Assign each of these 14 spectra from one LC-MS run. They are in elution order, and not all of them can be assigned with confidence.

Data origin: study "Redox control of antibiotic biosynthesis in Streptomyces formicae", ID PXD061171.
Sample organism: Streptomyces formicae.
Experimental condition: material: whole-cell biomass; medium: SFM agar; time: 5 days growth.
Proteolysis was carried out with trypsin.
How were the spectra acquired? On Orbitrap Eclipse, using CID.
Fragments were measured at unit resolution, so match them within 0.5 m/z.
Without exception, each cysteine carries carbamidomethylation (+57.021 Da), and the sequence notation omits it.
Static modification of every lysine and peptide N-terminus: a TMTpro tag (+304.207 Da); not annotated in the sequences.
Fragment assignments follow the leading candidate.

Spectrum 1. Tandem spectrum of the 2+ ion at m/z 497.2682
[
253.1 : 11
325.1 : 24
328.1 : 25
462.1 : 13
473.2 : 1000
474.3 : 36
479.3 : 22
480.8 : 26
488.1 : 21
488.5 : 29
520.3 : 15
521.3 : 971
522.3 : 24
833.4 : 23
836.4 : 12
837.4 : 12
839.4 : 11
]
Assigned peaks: 473.2 -> y5 | 521.3 -> b2 +TD | 488.5 -> prec-H2O^2+ | 474.3 -> y5 M+1 | 522.3 -> b2 M+1
Leading candidate: TDPGGSR [tentative]

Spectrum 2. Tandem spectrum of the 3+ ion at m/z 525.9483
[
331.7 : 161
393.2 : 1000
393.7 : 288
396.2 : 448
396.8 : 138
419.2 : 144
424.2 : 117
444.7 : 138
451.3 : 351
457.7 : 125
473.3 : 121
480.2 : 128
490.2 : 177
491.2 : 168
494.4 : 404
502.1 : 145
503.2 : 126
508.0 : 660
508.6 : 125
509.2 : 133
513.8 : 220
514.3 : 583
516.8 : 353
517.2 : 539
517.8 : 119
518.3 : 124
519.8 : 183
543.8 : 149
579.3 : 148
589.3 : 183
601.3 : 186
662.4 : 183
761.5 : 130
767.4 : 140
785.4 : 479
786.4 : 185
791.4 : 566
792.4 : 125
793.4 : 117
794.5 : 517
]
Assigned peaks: 419.2 -> y3 +DER | 589.3 -> y5 +AV | 785.4 -> y7 +PV | 393.2 -> y7^2+ | 457.7 -> y8^2+ +E | 662.4 -> b4 | 791.4 -> b5 +E | 444.7 -> b6^2+ +P | 494.4 -> b7^2+ +V | 579.3 -> b9^2+ +AV | 786.4 -> y7 M+1 | 792.4 -> b5 M+1
Leading candidate: ATGQEPVAVDER [good]
Precursor mass error: +0.4 ppm; Bond coverage: 5 of 11; Protein: Mycothiol-dependent maleylpyruvate isomerase metal-binding domain-containing protein (KY5_4582, A0A291QCT6); Protein positions: 131-142

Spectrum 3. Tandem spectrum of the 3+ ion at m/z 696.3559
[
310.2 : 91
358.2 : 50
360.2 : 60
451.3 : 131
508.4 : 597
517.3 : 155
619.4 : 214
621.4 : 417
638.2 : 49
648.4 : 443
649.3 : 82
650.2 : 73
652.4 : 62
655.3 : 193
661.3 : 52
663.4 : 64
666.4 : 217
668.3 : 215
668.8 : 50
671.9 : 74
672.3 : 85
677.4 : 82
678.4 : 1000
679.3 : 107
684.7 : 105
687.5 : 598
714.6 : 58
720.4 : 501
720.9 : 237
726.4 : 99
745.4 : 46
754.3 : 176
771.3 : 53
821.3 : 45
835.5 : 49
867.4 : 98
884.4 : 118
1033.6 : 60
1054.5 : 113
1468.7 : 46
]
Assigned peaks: 451.3 -> y1 +K | 619.4 -> y3 +PA | 310.2 -> y3^2+ | 1033.6 -> y7 | 672.3 -> y10^2+ +PPD | 720.4 -> y11^2+ +P | 648.4 -> b3 +DNN | 745.4 -> b4 +P | 1054.5 -> b7 +PPD | 677.4 -> b10^2+ +PSD | 1468.7 -> b11 +D | 508.4 -> y7-H2O^2+ | 668.3 -> b10-H2O^2+ | 517.3 -> y7^2+ or b2-NH3 | 649.3 -> b3 M+1
Leading candidate: DNNPPPDPSDDPAK [good]
Precursor mass error: -0.3 ppm; Bond coverage: 6 of 13; Protein: Transcriptional regulator, PadR family (KY5_4043, A0A291QBH8); Protein positions: 215-228

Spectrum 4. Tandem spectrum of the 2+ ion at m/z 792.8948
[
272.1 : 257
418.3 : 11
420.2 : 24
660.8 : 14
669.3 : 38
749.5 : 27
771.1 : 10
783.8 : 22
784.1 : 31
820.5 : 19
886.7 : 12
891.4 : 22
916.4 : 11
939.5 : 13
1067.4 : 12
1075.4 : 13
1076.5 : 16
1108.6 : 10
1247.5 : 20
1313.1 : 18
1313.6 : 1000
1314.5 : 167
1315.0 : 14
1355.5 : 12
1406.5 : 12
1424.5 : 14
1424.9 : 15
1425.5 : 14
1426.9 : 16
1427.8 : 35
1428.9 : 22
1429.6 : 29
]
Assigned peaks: 272.1 -> y2 +PR | 420.2 -> b1 +D | 749.5 -> b4 +VET | 820.5 -> b5 +A | 891.4 -> b6 +A | 1313.6 -> b10 | 784.1 -> prec-H2O^2+ | 1314.5 -> b10 M+1
Leading candidate: DVETAASGYDPR [good]
Precursor mass error: -0.1 ppm; Bond coverage: 5 of 11; Protein: Putative ABC transporter integral membrane protein (KY5_0390, A0A291Q1M7); Protein positions: 575-586

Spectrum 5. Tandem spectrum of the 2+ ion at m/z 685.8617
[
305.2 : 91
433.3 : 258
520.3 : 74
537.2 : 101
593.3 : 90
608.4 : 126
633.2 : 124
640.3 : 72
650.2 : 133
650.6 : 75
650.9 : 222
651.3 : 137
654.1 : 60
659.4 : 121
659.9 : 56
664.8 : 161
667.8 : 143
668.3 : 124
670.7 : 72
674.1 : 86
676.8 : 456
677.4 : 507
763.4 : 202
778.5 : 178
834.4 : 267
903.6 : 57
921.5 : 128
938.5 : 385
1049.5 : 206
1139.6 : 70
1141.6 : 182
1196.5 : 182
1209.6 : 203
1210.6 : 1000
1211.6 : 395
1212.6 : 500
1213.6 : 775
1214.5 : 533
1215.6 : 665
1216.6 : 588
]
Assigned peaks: 537.2 -> y4 | 608.4 -> y5 +A | 778.5 -> y7 +GL | 938.5 -> y8 +C | 433.3 -> b1 +Q | 593.3 -> b2 +C | 650.2 -> b3 +G | 763.4 -> b4 +L | 834.4 -> b5 +A | 921.5 -> b6 +S | 1049.5 -> b7 +Q | 1196.5 -> b8 +F | 520.3 -> y4-NH3 | 633.2 -> b3-NH3 | 903.6 -> b6-H2O | 676.8 -> prec-H2O^2+
Leading candidate: QCGLASQFR [firm]
Precursor mass error: -0.6 ppm; Bond coverage: 8 of 8; Protein: Chaperone protein DnaK (KY5_6294c, A0A291QIA0); Protein positions: 627-635

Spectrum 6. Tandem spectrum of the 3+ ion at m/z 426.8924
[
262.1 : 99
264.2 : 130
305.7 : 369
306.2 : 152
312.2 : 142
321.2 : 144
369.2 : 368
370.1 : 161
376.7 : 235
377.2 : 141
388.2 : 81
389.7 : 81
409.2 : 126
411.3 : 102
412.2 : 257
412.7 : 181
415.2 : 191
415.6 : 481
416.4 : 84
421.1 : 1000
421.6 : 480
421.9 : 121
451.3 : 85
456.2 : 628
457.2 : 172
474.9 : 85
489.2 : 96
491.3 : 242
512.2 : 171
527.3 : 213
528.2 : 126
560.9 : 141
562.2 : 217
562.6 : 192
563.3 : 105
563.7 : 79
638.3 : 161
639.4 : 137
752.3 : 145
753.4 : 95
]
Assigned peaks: 312.2 -> y2 +HR | 369.2 -> y3 +G | 456.2 -> y4 +S | 527.3 -> y5 +A | 264.2 -> y5^2+ | 321.2 -> y6^2+ +N | 491.3 -> b1 +W | 638.3 -> b2 +F | 752.3 -> b3 +N | 412.2 -> b4^2+ +A | 421.1 -> prec-H2O^3+ | 457.2 -> y4 M+1
Leading candidate: WFNASGHR [firm]
Precursor mass error: -2.8 ppm; Bond coverage: 6 of 7; Protein: Transcriptional regulator, TetR family (KY5_1563c, A0A291Q4D3); Protein positions: 179-186

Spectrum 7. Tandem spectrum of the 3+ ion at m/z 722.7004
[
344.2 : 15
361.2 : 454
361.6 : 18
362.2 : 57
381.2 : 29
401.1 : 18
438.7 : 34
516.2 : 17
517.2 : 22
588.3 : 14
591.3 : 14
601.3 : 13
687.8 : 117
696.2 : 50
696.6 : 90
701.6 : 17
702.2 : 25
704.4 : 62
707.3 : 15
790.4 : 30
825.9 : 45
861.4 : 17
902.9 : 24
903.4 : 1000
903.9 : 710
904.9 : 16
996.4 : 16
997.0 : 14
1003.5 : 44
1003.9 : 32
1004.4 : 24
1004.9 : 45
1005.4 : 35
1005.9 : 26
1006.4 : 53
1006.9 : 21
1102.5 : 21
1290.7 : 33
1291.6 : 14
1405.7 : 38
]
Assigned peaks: 361.2 -> y2 +WR | 381.2 -> y5^2+ +RED | 438.7 -> y6^2+ +D | 902.9 -> y16^2+ | 704.4 -> b5 | 1290.7 -> b11 | 1405.7 -> b12 +D | 903.9 -> b15^2+ +RED | 1291.6 -> b11 M+1
Leading candidate: GGTALPGGFIDDREDWR [good]
Precursor mass error: -1.5 ppm; Bond coverage: 5 of 16; Protein: MutT-like protein (KY5_1124c, A0A291Q3F6); Protein positions: 36-52

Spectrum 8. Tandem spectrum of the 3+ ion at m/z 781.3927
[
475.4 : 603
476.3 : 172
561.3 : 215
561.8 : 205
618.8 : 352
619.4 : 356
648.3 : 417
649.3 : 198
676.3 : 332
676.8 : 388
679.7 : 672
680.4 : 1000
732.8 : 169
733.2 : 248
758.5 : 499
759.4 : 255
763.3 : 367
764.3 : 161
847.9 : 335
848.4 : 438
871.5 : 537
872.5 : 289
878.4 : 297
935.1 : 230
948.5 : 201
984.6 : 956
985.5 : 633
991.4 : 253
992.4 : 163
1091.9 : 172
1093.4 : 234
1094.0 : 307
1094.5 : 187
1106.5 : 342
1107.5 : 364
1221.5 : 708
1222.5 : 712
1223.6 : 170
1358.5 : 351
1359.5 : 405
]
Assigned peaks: 648.3 -> y5 | 763.3 -> y6 +D | 878.4 -> y7 +D | 991.4 -> y8 +L | 1106.5 -> y9 +D | 1221.5 -> y10 +D | 1358.5 -> y11 +H | 679.7 -> y11^2+ | 475.4 -> b2 +AV | 758.5 -> b5 +PGE | 871.5 -> b6 +L | 984.6 -> b7 +L | 561.3 -> b8^2+ +H | 618.8 -> b9^2+ +D | 676.8 -> b10^2+ +D | 733.2 -> b11^2+ +L | 848.4 -> b13^2+ +DD | 948.5 -> b15^2+ +AE | 476.3 -> b2 M+1 | 649.3 -> y5 M+1 | 759.4 -> b5 M+1 | 764.3 -> y6 M+1 | 872.5 -> b6 M+1 | 985.5 -> b7 M+1 | 992.4 -> y8 M+1
Leading candidate: AVPGELLHDDLDDAECLR [firm]
Precursor mass error: +0.8 ppm; Bond coverage: 11 of 17; Protein: Cytoplasmic protein (KY5_3171, A0A291Q921); Protein positions: 197-214

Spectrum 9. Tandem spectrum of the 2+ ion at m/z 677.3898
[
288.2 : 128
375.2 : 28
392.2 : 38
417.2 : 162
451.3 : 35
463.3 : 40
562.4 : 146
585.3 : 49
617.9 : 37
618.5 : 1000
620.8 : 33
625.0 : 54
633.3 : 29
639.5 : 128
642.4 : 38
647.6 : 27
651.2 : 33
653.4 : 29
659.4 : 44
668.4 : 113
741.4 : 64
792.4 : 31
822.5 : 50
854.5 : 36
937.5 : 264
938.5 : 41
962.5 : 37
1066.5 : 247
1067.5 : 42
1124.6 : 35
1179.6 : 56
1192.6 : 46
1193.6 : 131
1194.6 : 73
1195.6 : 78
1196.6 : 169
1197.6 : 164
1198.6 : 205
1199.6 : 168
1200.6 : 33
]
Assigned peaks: 288.2 -> y2 +LR | 417.2 -> y3 +E | 792.4 -> y6 +IFD | 962.5 -> y8 +AV | 392.2 -> b1 +S | 463.3 -> b2 +A | 562.4 -> b3 +V | 822.5 -> b5 +IF | 937.5 -> b6 +D | 1066.5 -> b7 +E | 1179.6 -> b8 +L | 668.4 -> prec-H2O^2+ | 938.5 -> b6 M+1 | 1067.5 -> b7 M+1
Leading candidate: SAVIFDELR [firm]
Precursor mass error: +1.9 ppm; Bond coverage: 7 of 8; Protein: Transcriptional regulator, MarR family (KY5_3610, A0A291QAQ1); Protein positions: 131-139

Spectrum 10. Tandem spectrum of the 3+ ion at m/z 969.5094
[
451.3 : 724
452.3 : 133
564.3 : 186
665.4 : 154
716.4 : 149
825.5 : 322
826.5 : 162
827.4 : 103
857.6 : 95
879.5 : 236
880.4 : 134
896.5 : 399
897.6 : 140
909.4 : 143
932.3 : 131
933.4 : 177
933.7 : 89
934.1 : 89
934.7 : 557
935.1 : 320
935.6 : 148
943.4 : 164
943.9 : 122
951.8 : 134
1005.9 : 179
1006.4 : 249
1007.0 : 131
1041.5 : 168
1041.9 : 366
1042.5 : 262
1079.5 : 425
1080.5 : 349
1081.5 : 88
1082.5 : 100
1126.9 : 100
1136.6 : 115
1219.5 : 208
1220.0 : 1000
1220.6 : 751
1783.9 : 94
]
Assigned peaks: 451.3 -> y1 +K | 564.3 -> y2 +I | 665.4 -> y3 +T | 825.5 -> y4 +C | 896.5 -> y5 +A | 857.6 -> y14^2+ | 879.5 -> b5 | 1136.6 -> b8 +SIG | 934.7 -> b16^2+ | 1006.4 -> b18^2+ +AA | 1041.9 -> b19^2+ +A | 1219.5 -> b22-H2O^2+ | 452.3 -> y1 M+1 | 826.5 -> y4 M+1 | 880.4 -> b5 M+1 | 897.6 -> y5 M+1
Leading candidate: INEAFSIGGSTGDVESAAACTIK [good]
Precursor mass error: +2.6 ppm; Bond coverage: 9 of 22; Protein: Cell envelope-associated transcriptional attenuator LytR-CpsA-Psr (KY5_7627, A0A291QMJ4); Protein positions: 169-191

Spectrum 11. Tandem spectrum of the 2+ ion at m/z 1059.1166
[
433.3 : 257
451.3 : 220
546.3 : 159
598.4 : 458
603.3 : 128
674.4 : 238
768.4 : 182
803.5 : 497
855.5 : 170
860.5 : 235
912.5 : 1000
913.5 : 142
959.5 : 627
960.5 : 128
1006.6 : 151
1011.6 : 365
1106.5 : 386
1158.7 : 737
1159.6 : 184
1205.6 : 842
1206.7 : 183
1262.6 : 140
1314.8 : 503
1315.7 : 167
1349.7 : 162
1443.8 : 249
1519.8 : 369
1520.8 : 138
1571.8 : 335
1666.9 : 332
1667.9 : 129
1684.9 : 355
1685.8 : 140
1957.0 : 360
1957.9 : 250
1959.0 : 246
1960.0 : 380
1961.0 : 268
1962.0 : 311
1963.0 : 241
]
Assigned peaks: 451.3 -> y1 +K | 598.4 -> y2 +F | 768.4 -> y4 +GI | 855.5 -> y5 +S | 912.5 -> y6 +G | 1011.6 -> y7 +V | 1158.7 -> y8 +F | 1314.8 -> y10 +GV | 1443.8 -> y11 +E | 1571.8 -> y13 +GA | 1684.9 -> y14 +L | 433.3 -> b1 +Q | 546.3 -> b2 +L | 603.3 -> b3 +G | 674.4 -> b4 +A | 803.5 -> b5 +E | 860.5 -> b6 +G | 959.5 -> b7 +V | 1106.5 -> b8 +F | 1205.6 -> b9 +V | 1262.6 -> b10 +G | 1349.7 -> b11 +S | 1519.8 -> b13 +GI | 1666.9 -> b14 +F | 913.5 -> y6 M+1 | 960.5 -> b7 M+1 | 1159.6 -> y8 M+1 | 1206.7 -> b9 M+1 | 1315.7 -> y10 M+1 | 1520.8 -> b13 M+1 | 1667.9 -> b14 M+1 | 1685.8 -> y14 M+1
Leading candidate: QLGAEGVFVGSGIFK [firm]
Precursor mass error: +0.4 ppm; Bond coverage: 13 of 14; Protein: Pyridoxal 5'-phosphate synthase subunit PdxS (pdxS, A0ABY3WQT4); Protein positions: 240-254

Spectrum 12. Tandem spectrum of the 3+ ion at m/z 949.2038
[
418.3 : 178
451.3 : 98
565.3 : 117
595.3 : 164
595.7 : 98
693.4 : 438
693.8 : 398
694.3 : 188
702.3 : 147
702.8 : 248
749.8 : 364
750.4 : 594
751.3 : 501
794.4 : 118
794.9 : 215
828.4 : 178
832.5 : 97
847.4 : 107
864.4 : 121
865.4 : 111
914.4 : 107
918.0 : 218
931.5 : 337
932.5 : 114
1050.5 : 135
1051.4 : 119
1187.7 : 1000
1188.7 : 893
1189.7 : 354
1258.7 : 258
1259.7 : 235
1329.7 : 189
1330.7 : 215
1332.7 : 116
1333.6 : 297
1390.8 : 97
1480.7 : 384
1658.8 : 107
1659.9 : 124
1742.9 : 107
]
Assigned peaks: 864.4 -> y8 | 1187.7 -> y11 +PLL | 1258.7 -> y12 +A | 1329.7 -> y13 +A | 418.3 -> b1 +I | 832.5 -> b5 | 931.5 -> b6 +V | 794.9 -> b12^2+ | 1658.8 -> b13 +A | 847.4 -> y8-NH3 | 932.5 -> b6 M+1 | 1188.7 -> y11 M+1 | 1259.7 -> y12 M+1 | 1659.9 -> b13 M+1
Leading candidate: IGLDEVEELTLAAPLLLPEHGGVR [good]
Precursor mass error: -0.9 ppm; Bond coverage: 7 of 23; Protein: Malonyl CoA-acyl carrier protein transacylase (KY5_7338, A0A291QLG2); Protein positions: 2707-2730

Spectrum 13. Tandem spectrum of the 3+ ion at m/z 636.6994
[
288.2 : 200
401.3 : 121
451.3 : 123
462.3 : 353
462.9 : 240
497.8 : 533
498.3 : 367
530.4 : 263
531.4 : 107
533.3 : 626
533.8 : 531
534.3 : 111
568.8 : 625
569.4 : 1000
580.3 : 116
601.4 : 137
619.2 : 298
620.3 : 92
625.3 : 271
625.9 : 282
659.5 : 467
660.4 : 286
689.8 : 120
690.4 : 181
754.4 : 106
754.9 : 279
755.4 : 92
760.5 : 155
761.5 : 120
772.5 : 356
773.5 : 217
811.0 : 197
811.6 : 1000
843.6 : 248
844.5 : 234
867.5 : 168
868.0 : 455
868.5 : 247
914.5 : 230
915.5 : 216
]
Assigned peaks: 288.2 -> y2 +LR | 401.3 -> y3 +I | 530.4 -> y4 +E | 659.5 -> y5 +E | 772.5 -> y6 +L | 843.6 -> y7 +A | 914.5 -> y8 +A | 760.5 -> b4 | 462.3 -> b5^2+ +Y | 533.3 -> b7^2+ +AA | 568.8 -> b8^2+ +A | 625.3 -> b9^2+ +L | 689.8 -> b10^2+ +E | 811.0 -> b12^2+ +EI | 868.0 -> b13^2+ +L | 531.4 -> y4 M+1 | 773.5 -> y6 M+1
Leading candidate: LVENYAAALEEILR [good]
Precursor mass error: +3.9 ppm; Bond coverage: 10 of 13; Protein: Large ribosomal subunit protein uL1 (rplA, A0A291QDL4); Protein positions: 184-197

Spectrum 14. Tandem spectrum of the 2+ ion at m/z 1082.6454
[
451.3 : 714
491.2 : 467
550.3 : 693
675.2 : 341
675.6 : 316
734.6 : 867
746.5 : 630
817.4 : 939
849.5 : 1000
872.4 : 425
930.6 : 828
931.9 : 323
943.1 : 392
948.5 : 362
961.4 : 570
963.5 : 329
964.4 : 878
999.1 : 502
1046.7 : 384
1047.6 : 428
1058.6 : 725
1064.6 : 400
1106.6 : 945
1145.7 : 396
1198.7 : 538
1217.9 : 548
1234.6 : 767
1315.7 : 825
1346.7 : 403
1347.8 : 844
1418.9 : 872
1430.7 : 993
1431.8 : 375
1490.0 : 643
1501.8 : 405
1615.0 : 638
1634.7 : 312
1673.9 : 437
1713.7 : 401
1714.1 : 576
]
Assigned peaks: 451.3 -> y1 +K | 550.3 -> y2 +V | 734.6 -> y4 +AL | 849.5 -> y5 +D | 948.5 -> y6 +V | 1106.6 -> y8 +SA | 1234.6 -> y9 +Q | 1347.8 -> y10 +L | 1418.9 -> y11 +A | 1490.0 -> y12 +A | 1673.9 -> y14 +AL | 491.2 -> b2 +AD | 746.5 -> b5 +ALA | 817.4 -> b6 +A | 930.6 -> b7 +L | 1058.6 -> b8 +Q | 1145.7 -> b9 +S | 1315.7 -> b11 +AV | 1430.7 -> b12 +D | 1501.8 -> b13 +A | 1615.0 -> b14 +L | 1198.7 -> b10-H2O | 1431.8 -> b12 M+1
Leading candidate: ADALAALQSAVDALVK [firm]
Precursor mass error: +0.1 ppm; Bond coverage: 13 of 15; Protein: Putative Fe-S oxidoreductase (KY5_2851c, A0A291Q830); Protein positions: 182-197